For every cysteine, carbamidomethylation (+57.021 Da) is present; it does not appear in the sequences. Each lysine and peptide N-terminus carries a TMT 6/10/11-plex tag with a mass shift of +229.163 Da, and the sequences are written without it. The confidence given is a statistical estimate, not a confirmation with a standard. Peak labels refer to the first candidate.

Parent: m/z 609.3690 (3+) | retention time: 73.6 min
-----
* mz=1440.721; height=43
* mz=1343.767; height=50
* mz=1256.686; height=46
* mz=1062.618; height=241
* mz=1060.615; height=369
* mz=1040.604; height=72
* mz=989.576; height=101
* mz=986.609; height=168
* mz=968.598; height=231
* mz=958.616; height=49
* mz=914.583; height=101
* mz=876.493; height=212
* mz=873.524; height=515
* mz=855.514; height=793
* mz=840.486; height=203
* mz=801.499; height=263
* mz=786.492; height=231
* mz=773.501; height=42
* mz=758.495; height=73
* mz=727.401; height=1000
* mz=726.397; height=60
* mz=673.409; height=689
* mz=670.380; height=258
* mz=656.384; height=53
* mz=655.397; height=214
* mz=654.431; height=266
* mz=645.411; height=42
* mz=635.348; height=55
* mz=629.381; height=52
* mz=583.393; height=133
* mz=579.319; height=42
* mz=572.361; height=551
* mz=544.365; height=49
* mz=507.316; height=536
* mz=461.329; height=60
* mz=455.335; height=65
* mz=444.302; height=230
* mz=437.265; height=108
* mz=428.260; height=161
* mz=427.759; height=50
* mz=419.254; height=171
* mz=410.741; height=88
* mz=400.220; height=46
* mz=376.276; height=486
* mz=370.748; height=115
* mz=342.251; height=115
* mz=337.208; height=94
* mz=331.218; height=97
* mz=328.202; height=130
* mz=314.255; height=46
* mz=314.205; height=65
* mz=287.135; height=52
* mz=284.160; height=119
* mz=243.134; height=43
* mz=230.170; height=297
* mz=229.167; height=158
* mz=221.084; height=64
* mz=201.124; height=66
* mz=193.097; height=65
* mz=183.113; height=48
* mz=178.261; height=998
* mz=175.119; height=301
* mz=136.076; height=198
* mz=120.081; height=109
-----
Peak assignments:
376.28  y(1)
507.32  y(2)
670.38  y(3)
727.40  y(4)
840.49  y(5)
1040.60  y(7)
331.22  b(1)
444.30  b(2)
572.36  b(3)
673.41  b(4)
786.49  b(5)
873.52  b(6)
986.61  b(7)
655.40  b(4)-18
656.38  b(4)-17
855.51  b(6)-18
968.60  b(7)-18
544.37  a(3)
645.41  a(4)
758.50  a(5)
958.62  a(7)
183.11  internal IS-18
201.12  internal IS
314.21  internal ISL
136.08  Imm-Y
230.17  cleaved tag
Hits:
1) TLQTISLLGYMK (99%)
Mods: only the fixed ones | Molecular formula: C78[13C]8H146N16[15N]2O22S | Calculated monoisotopic mass: 1825.0789 Da | Mass error: +3.4 ppm | Bond coverage: 11 of 11 | Observed mass: 1825.085 Da

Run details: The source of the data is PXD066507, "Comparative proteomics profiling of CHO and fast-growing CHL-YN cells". Organism: Cricetulus griseus. Recorded for this sample: tmt channels: CHO-K1-IgG cells, CHL-YN-IgG cells, lung tissue (triplicates); fraction: 23. The protein sample was treated with trypsin for digestion. Spectra were acquired by HCD fragmentation; the instrument was Orbitrap Fusion Lumos.